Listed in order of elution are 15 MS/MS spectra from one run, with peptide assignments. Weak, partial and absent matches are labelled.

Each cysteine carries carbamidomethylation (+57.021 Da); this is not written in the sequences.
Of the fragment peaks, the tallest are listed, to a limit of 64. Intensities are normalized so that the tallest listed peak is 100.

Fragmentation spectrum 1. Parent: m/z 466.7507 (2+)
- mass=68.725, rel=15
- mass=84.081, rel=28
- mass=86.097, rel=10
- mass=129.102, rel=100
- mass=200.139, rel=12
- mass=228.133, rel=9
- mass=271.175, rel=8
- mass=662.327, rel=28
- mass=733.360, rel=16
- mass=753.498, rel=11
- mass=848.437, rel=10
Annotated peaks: 84.08 [imm(K-NH3)]; 129.10 [y1-H2O]; 200.14 [b2]; 271.18 [b3]; 662.33 [y6]; 733.36 [y7]
Possible peptides: {"KAAWQGGSK": "90%", "AKAPENFR": "5%"}
The evidence is split between these peptides.
Calculated mass: 931.4876 Da | Order not shown by the fragments: K1-A2, W4-K9

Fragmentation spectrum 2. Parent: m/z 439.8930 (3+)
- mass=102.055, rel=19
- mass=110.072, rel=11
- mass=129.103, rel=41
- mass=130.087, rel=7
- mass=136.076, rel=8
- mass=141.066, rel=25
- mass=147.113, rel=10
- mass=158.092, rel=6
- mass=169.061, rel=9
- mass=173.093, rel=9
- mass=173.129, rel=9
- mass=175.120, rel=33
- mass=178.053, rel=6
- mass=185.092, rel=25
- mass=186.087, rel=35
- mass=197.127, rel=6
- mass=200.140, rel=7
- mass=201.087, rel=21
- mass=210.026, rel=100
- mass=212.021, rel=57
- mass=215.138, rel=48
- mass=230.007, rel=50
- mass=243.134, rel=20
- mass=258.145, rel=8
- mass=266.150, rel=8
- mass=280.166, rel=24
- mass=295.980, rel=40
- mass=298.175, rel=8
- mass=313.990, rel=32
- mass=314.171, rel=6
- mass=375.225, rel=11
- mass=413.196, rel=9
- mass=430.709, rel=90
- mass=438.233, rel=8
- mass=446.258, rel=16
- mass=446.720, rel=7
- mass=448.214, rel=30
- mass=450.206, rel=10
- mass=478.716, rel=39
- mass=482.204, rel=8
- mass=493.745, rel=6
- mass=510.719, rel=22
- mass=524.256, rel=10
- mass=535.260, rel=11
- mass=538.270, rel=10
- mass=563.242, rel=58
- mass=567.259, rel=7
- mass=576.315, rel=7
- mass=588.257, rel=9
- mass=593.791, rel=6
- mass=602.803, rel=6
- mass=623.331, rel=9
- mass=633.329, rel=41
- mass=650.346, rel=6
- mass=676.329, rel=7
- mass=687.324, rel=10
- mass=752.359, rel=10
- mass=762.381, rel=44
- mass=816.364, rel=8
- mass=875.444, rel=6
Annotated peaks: 102.06 [imm(E)]; 129.10 [y1-H2O]; 130.09 [y1-NH3]; 147.11 [y1]; 215.14 [a2]; 243.13 [b2]; 314.17 [b3]; 438.23 [y8 2+]; 493.75 [y9-H2O 2+]; 538.27 [y10 2+]; 576.32 [y5]; 593.79 [y11-H2O 2+]; 602.80 [y11 2+]; 633.33 [y6]; 762.38 [y7]; 875.44 [y8]
Possible peptides: {"LEAEIEGSGERK": "99%"}
Calculated mass: 1316.6572 Da | Order not shown by the fragments: S8-R11

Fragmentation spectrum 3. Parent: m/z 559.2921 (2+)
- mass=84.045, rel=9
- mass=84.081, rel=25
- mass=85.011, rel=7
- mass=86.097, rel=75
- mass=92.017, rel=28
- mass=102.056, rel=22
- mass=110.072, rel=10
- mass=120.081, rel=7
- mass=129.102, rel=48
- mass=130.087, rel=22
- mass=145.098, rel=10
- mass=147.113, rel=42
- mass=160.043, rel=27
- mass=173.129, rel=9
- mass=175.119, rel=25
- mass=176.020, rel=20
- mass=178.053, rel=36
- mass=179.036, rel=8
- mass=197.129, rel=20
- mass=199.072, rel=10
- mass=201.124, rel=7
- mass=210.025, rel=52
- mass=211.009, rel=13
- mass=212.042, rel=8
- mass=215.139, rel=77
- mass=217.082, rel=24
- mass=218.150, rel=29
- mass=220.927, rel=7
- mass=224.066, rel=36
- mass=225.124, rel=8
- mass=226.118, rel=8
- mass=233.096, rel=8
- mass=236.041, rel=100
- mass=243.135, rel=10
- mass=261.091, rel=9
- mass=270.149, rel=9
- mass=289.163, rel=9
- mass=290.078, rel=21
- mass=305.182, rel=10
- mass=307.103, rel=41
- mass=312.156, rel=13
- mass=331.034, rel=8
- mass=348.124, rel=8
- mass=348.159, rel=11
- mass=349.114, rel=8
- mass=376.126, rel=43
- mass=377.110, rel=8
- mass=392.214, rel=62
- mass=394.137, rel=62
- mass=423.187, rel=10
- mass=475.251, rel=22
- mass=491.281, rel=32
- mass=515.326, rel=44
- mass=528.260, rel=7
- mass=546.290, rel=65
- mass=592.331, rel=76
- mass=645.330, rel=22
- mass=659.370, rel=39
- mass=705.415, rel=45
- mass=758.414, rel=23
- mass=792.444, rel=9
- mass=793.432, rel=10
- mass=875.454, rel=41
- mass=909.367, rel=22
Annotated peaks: 84.05 [imm(E-H2O)]; 84.08 [imm(K-NH3)]; 86.10 [imm(L/I)]; 102.06 [a1]; 129.10 [y1-H2O]; 130.09 [y1-NH3]; 147.11 [y1]; 201.12 [y2-NH3]; 215.14 [a2]; 218.15 [y2]; 225.12 [b2-H2O]; 243.14 [b2]; 312.16 [b3-H2O]; 475.25 [y4]; 546.29 [y5]; 659.37 [y6]; 875.45 [y8]
Possible peptides: {"ELSEIAEQAK": "90%"}
Calculated mass: 1116.5663 Da | Order not shown by the fragments: E1-L2, S3-E4, E7-Q8

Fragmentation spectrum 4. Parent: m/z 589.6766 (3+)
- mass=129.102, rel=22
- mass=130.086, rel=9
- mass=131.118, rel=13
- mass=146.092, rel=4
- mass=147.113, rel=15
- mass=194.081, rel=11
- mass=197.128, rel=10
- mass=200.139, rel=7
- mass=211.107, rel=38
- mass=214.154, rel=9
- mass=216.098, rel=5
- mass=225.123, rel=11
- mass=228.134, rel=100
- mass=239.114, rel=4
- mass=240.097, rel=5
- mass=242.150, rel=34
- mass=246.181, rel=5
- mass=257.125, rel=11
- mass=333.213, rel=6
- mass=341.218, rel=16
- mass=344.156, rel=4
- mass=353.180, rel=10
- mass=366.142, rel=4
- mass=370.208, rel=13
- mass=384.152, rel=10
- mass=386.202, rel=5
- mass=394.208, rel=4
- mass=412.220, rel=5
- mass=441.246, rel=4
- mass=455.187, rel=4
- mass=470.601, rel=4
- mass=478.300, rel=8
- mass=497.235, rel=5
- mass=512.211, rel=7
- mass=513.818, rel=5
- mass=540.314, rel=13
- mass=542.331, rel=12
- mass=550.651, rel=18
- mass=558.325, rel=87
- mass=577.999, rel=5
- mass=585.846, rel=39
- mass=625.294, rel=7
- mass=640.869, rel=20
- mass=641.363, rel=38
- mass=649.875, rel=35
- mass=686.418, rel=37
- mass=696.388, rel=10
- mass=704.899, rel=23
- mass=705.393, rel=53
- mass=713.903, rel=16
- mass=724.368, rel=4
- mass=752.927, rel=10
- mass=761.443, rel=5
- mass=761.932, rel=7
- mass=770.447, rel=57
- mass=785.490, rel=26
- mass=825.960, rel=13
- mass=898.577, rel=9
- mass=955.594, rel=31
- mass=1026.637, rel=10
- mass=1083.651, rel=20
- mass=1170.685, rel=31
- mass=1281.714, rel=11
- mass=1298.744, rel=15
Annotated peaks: nothing assigned
Possible peptides: none found

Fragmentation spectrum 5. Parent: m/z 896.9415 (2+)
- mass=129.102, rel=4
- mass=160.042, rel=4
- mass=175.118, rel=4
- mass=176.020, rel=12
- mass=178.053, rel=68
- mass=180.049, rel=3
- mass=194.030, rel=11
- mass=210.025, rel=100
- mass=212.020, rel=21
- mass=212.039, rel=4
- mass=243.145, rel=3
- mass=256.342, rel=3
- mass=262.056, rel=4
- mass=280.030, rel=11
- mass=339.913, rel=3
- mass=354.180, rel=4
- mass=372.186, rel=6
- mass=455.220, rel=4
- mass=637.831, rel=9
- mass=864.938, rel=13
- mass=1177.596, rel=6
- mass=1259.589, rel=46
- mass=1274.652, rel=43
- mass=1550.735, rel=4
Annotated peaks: 175.12 [y1]; 243.15 [b2]; 354.18 [b3-H2O]; 372.19 [b3]; 637.83 [y11 2+]; 864.94 [prec-CH4SO 2+]; 1177.60 [y10]; 1274.65 [y11]; 1550.74 [y13]
Possible peptides: {"NKEM(+15.99)PPEYAAVMIQR": "90%"}
Calculated mass: 1791.8648 Da | Order not shown by the fragments: N1-K2, P6-Q14

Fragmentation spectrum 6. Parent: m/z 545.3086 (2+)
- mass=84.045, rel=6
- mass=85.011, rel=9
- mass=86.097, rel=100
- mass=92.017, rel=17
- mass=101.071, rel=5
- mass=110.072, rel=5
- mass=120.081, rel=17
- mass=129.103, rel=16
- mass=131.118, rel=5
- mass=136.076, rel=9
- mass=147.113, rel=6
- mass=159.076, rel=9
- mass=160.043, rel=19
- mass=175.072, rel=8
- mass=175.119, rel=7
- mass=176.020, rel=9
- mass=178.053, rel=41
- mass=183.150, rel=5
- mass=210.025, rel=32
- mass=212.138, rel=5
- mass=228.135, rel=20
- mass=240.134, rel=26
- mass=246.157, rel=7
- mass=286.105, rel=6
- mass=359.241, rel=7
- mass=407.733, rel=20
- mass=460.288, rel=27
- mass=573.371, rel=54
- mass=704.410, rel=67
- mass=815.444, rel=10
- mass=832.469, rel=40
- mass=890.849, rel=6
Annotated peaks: 84.05 [imm(Q-NH3)]; 86.10 [imm(L/I)]; 101.07 [imm(Q)]; 159.08 [b2]; 175.12 [y1]; 228.14 [int. VQ]; 240.13 [b3-H2O]; 246.16 [y2]; 359.24 [y3]; 407.73 [y7-H2O 2+]; 460.29 [y4]; 573.37 [y5]; 704.41 [y6]; 815.44 [y7-NH3]; 832.47 [y7]
Possible peptides: {"GTVQMLTLAR": "99%"}
Calculated mass: 1088.6012 Da | Order not shown by the fragments: G1-T2

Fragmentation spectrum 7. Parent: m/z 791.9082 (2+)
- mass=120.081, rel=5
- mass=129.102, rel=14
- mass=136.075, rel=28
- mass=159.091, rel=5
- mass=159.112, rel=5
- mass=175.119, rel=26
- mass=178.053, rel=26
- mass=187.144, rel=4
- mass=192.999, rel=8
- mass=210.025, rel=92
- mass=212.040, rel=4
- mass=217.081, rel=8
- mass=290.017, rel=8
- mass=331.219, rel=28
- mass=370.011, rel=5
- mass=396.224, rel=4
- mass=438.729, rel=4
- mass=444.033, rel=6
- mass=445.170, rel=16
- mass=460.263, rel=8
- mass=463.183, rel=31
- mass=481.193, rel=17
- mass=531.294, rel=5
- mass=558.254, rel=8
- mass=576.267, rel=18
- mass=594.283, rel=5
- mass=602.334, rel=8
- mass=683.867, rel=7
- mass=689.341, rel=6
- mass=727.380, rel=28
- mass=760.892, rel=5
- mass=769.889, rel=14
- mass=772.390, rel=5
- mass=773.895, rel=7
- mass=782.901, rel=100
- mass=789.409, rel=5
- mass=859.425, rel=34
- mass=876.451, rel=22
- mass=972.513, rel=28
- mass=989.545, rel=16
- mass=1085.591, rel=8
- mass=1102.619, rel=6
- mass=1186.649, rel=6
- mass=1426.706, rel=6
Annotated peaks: 136.08 [imm(Y)]; 175.12 [y1]; 217.08 [b2]; 331.22 [y2]; 438.73 [y7 2+]; 460.26 [y3]; 463.18 [b4-H2O]; 481.19 [b4]; 576.27 [b5-H2O]; 594.28 [b5]; 602.33 [y10 2+]; 683.87 [y11 2+]; 689.34 [b6-H2O]; 727.38 [y12 2+]; 772.39 [y6-NH3]; 782.90 [prec-H2O 2+]; 789.41 [y6]; 859.43 [y7-NH3]; 876.45 [y7]; 972.51 [y8-NH3]; 989.55 [y8]; 1085.59 [y9-NH3]; 1102.62 [y9]; 1186.65 [y10-NH3]
Possible peptides: {"ESYTILSTVEERR": "99%"}
Calculated mass: 1581.7999 Da | Order not shown by the fragments: T8-E10

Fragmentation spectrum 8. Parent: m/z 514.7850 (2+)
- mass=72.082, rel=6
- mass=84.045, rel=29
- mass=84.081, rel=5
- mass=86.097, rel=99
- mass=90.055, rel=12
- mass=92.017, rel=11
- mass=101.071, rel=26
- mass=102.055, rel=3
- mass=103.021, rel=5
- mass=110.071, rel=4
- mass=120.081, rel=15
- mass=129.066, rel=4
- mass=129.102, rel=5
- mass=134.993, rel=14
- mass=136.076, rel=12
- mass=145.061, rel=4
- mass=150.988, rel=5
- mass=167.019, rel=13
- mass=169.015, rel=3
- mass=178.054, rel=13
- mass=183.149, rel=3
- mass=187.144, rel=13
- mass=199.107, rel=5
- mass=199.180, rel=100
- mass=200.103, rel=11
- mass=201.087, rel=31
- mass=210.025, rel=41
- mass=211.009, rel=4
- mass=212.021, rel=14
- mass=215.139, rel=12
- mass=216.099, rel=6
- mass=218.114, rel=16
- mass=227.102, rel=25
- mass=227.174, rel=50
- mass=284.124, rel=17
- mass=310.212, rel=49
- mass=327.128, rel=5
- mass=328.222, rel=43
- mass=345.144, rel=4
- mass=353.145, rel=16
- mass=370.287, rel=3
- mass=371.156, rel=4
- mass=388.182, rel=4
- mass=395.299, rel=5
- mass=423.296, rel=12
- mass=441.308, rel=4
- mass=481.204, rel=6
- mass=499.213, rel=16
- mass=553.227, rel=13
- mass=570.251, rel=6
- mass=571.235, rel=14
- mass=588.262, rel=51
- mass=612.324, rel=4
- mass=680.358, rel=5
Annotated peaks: 84.05 [imm(E-H2O)]; 86.10 [imm(L/I)]; 90.06 [y1]; 101.07 [imm(Q)]; 102.06 [imm(E)]; 145.06 [int. GS]; 187.14 [int. IT-CO]; 199.11 [int. PE-CO]; 199.18 [a2]; 200.10 [y2-H2O]; 201.09 [y2-NH3]; 215.14 [int. IT]; 216.10 [int. SQ]; 218.11 [y2]; 227.10 [int. PE]; 227.17 [b2]; 284.12 [int. PEG]; 310.21 [b3-H2O]; 328.22 [b3]; 345.14 [y4-NH3]; 371.16 [int. PEGS]; 423.30 [b4-H2O]; 441.31 [b4]; 499.21 [int. PEGSQ]; 570.25 [y6-H2O]; 571.24 [y6-NH3]; 588.26 [y6]
Possible peptides: {"LITLPEGSQA": "99%"}
Calculated mass: 1027.5550 Da | Order not shown by the fragments: P5-S8

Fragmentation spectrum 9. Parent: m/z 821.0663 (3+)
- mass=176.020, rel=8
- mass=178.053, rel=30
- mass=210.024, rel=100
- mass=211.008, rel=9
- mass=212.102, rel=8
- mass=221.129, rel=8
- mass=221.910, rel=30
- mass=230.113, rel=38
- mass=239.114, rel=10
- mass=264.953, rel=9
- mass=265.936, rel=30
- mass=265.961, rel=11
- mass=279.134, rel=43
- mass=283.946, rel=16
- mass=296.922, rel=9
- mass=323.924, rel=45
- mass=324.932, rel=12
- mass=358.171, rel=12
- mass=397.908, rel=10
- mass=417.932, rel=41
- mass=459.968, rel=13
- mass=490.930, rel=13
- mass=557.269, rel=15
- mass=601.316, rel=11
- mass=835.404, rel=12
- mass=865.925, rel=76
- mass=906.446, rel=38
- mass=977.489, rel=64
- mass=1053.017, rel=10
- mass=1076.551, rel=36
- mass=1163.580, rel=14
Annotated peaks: 212.10 [b2-H2O]; 230.11 [b2]; 358.17 [b3]; 557.27 [b5]; 601.32 [y5]; 835.40 [y7]; 865.93 [y17 2+]; 906.45 [y8]; 977.49 [y9]; 1076.55 [y10]; 1163.58 [y11]
Possible peptides: {"TQQQASSPGEGLNSVAASFHVMSK": "90%"}
Calculated mass: 2460.1703 Da | Order not shown by the fragments: T1-Q2, Q4-A5, P8-N13, S18-F19, H20-K24

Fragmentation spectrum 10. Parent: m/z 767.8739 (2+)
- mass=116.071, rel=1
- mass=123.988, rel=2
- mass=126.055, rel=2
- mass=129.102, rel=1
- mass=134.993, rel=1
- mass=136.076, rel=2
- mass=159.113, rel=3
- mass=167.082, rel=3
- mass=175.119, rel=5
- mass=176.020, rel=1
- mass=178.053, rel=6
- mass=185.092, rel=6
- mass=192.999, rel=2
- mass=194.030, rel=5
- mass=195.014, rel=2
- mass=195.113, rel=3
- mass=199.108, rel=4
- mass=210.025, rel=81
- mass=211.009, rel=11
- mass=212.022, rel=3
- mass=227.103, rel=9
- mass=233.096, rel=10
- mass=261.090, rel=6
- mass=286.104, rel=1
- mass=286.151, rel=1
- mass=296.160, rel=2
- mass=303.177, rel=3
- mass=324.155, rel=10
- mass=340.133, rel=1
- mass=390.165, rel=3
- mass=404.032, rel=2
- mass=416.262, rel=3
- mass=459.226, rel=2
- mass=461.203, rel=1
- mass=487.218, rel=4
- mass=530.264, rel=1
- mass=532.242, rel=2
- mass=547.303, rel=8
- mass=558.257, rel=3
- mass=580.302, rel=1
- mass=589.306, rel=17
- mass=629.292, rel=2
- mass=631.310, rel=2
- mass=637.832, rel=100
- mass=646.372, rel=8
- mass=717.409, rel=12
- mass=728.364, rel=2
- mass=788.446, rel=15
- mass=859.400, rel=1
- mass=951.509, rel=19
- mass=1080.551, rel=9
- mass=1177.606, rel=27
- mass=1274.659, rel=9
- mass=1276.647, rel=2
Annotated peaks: 136.08 [imm(Y)]; 175.12 [y1]; 195.11 [int. PP]; 199.11 [int. PE-CO]; 227.10 [int. PE]; 233.10 [a2]; 261.09 [b2]; 286.15 [y2-NH3]; 303.18 [y2]; 324.16 [int. PPE]; 340.13 [b3-H2O]; 390.17 [int. PEY]; 416.26 [y3]; 461.20 [int. PEYA]; 487.22 [int. PPEY]; 532.24 [int. PEYAA]; 547.30 [y4]; 558.26 [int. PPEYA]; 580.30 [y10-H2O 2+]; 589.31 [y10 2+]; 629.29 [int. PPEYAA]; 631.31 [int. PEYAAV]; 637.83 [y11 2+]; 646.37 [y5]; 717.41 [y6]; 788.45 [y7]; 951.51 [y8]; 1080.55 [y9]; 1177.61 [y10]; 1274.66 [y11]
Possible peptides: {"EMPPEYAAVMIQR": "99%"}
Calculated mass: 1533.7320 Da | Order not shown by the fragments: E1-M2

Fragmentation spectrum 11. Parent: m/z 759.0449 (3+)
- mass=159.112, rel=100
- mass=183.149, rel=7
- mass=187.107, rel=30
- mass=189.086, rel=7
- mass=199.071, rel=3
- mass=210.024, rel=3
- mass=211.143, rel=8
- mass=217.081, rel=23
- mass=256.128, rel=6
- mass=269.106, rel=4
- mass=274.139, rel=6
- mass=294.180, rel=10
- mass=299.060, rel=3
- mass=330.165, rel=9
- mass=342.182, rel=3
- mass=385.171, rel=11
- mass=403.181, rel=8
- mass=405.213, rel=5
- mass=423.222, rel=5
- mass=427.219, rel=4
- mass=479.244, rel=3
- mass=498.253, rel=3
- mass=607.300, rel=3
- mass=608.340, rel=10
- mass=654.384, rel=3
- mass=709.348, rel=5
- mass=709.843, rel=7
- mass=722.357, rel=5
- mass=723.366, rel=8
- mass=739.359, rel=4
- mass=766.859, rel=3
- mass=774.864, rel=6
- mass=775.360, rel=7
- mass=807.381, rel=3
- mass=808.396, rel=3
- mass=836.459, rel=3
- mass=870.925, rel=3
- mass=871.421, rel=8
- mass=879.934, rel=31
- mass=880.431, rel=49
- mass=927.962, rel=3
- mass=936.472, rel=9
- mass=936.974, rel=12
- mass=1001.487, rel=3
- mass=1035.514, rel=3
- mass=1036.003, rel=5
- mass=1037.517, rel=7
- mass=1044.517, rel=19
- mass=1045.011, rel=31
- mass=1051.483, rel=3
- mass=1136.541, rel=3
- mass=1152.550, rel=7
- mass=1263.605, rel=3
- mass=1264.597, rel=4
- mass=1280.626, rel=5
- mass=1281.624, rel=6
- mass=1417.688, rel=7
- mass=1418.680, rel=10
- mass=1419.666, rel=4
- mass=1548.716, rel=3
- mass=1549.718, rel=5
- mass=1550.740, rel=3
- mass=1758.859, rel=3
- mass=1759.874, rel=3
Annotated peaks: nothing assigned
Possible peptides: unidentified
Some peaks fit a peptide that may have been co-isolated: SVSELPIM(+15.99)HQDWLNGKEFK, charge 3, m/z 758.71; its peaks: 187.11 [b2]; 274.14 [b3]; 294.18 [y2]; 403.18 [b4]; 423.22 [y3]; 608.34 [y5]; 1758.86 [y14]

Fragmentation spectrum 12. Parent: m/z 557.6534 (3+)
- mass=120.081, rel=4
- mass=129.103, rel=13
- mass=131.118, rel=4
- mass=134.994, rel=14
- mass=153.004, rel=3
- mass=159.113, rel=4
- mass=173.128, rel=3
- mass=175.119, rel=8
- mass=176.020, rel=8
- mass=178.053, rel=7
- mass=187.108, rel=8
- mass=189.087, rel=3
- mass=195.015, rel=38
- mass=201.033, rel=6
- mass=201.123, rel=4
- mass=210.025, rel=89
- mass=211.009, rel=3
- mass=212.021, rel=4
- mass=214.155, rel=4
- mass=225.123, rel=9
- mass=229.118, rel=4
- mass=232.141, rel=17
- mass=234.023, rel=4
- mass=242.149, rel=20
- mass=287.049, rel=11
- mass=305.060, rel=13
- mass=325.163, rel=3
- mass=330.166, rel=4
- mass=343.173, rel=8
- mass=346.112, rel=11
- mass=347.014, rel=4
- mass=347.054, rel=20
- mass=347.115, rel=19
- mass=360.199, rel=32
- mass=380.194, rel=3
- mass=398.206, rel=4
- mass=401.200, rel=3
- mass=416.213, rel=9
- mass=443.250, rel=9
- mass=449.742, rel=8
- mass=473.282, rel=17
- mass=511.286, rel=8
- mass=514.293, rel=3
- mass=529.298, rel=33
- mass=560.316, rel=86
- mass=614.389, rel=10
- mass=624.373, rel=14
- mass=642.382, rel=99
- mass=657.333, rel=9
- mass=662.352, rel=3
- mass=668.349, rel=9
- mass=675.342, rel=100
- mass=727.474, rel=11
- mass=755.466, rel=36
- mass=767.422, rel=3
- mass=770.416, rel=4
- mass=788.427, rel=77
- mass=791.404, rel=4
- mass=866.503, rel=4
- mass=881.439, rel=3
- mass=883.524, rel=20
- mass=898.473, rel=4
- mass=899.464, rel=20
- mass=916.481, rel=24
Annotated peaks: 173.13 [int. SI-CO]; 175.12 [y1]; 201.12 [int. SI]; 214.16 [int. LQ-CO]; 229.12 [int. DL]; 232.14 [y2]; 242.15 [int. LQ]; 330.17 [int. TDL]; 343.17 [y3-NH3]; 360.20 [y3]; 398.21 [b4-H2O]; 401.20 [int. ATDL]; 416.21 [b4]; 443.25 [int. TDLL]; 449.74 [y8-H2O 2+]; 473.28 [y4]; 511.29 [b5-H2O]; 529.30 [b5]; 560.32 [y5]; 614.39 [a6]; 624.37 [b6-H2O]; 642.38 [b6]; 657.33 [y6-H2O]; 675.34 [y6]; 727.47 [a7]; 755.47 [b7]; 770.42 [y7-H2O]; 788.43 [y7]; 866.50 [b8-NH3]; 883.52 [b8]; 898.47 [y8-H2O]; 899.46 [y8-NH3]; 916.48 [y8]
Possible peptides: {"KATDLLLQLDSIQGR": "99%"}
Calculated mass: 1669.9363 Da | Order not shown by the fragments: K1-D4

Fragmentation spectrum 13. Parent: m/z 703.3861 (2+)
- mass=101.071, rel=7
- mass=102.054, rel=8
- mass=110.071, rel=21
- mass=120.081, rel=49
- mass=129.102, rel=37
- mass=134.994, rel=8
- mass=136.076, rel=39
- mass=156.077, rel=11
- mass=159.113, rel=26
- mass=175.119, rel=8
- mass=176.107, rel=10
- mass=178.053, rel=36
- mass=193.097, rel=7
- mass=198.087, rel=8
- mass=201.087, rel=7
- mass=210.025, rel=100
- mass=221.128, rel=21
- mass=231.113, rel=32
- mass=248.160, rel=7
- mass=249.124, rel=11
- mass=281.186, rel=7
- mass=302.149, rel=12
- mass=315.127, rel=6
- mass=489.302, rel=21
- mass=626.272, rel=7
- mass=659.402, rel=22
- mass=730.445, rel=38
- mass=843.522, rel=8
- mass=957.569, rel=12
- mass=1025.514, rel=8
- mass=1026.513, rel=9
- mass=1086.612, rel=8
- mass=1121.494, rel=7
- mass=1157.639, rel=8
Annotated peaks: 101.07 [imm(Q)]; 102.05 [imm(E)]; 120.08 [imm(F)]; 129.10 [y1-H2O]; 221.13 [a2]; 231.11 [b2-H2O]; 248.16 [y2]; 249.12 [b2]; 302.15 [b3-H2O]; 315.13 [int. AEN]; 489.30 [y4]; 659.40 [y6]; 730.45 [y7]; 843.52 [y8]; 957.57 [y9]; 1086.61 [y10]; 1157.64 [y11]
Possible peptides: {"FTAENLAAVLQTK": "99%"}
Calculated mass: 1404.7613 Da | Order not shown by the fragments: F1-T2, A8-V9, L10-Q11, T12-K13

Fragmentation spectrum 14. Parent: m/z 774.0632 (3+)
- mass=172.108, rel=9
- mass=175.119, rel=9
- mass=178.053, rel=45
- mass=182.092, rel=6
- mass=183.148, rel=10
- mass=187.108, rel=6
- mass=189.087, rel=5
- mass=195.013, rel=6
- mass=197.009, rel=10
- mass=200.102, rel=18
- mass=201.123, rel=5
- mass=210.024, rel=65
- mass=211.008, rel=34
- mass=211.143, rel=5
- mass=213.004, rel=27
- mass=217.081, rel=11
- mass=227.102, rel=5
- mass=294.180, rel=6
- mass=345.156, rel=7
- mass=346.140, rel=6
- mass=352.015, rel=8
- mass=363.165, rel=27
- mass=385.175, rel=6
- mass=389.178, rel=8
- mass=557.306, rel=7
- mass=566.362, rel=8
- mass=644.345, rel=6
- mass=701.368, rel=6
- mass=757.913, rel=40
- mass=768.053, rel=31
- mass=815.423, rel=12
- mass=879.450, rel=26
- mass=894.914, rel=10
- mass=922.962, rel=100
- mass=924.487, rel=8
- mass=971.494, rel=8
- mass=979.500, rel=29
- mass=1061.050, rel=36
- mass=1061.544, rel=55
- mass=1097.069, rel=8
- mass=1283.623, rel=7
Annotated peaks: 172.11 [a2]; 175.12 [y1]; 182.09 [b2-H2O]; 183.15 [int. LP-CO]; 189.09 [int. ES-CO]; 200.10 [b2]; 201.12 [int. LS]; 211.14 [int. LP]; 217.08 [int. ES]; 227.10 [int. PE]; 345.16 [b3-H2O]; 346.14 [b3-NH3]; 363.17 [b3]; 644.35 [y5]; 701.37 [y12 2+]; 757.91 [y13 2+]; 768.05 [prec-H2O 3+]; 815.42 [y14 2+]; 879.45 [y15 2+]; 922.96 [y16 2+]; 979.50 [y17 2+]; 1061.05 [y18 2+]; 1061.54 [y18 2+ isotope]
Possible peptides: {"QAYLSQDLTNAMNILPESRR": "90%"}
Calculated mass: 2319.1641 Da | Order not shown by the fragments: Q1-A2, T9-L15, P16-R19

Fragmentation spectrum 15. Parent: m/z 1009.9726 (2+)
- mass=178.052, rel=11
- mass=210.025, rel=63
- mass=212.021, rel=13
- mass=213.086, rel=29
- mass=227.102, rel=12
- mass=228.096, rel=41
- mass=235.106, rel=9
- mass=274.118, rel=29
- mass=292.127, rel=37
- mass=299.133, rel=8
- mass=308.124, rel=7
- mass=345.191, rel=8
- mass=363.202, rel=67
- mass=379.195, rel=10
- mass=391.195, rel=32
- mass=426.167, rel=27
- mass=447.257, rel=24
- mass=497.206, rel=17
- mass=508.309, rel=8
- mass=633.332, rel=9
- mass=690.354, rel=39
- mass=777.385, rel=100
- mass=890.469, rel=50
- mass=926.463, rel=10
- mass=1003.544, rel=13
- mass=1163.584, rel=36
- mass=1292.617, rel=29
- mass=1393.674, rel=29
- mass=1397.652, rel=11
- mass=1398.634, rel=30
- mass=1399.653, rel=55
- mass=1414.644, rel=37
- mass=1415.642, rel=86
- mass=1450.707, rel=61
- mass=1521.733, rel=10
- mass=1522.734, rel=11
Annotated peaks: nothing assigned
Possible peptides: unidentified

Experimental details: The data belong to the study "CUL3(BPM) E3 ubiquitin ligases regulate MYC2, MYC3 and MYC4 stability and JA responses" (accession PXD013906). Taxonomy: Arabidopsis thaliana. Sample details: material: seedlings; genotype: 35S:GFP-BPM6 overexpression; extract: co-immunoprecipitation. Enzyme used for proteolysis: trypsin. The measurements were made on Q Exactive.